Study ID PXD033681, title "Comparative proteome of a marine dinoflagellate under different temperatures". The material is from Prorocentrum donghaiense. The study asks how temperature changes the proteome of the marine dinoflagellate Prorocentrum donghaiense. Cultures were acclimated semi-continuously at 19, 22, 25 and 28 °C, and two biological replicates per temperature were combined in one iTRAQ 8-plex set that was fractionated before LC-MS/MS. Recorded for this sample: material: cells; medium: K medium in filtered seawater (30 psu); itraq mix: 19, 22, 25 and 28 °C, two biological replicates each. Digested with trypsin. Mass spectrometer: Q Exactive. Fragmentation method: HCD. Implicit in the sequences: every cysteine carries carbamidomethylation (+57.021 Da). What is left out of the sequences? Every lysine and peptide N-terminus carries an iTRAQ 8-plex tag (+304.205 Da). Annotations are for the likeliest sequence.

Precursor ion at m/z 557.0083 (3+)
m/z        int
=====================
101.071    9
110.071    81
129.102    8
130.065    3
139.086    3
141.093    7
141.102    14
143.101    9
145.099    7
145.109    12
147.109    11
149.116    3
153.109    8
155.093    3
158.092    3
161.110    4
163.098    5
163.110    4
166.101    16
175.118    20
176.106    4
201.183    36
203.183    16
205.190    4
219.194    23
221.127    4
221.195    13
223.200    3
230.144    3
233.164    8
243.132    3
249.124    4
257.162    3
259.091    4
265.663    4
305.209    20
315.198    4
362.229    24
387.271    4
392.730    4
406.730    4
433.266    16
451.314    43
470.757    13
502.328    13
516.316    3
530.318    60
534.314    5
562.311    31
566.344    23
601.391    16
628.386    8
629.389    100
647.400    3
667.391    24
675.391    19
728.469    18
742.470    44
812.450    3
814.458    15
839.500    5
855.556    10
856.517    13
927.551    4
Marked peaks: 451.314 y(1); 566.344 y(2); 667.391 y(3); 814.458 y(4); 927.551 y(5); 362.229 b(1); 530.318 b(3); 629.389 b(4); 742.470 b(5); 855.556 b(6); 502.328 a(3); 601.391 a(4); 305.209 intact tag
Rank 1: GPAVLLFTDK (99%)
Mods: only the fixed ones | Chemical formula: C64[13C]14H129N17[15N]2O20 | Theoretical neutral mass: 1668.0072 Da | Precursor error: -2.5 ppm | Matched intensity: 43%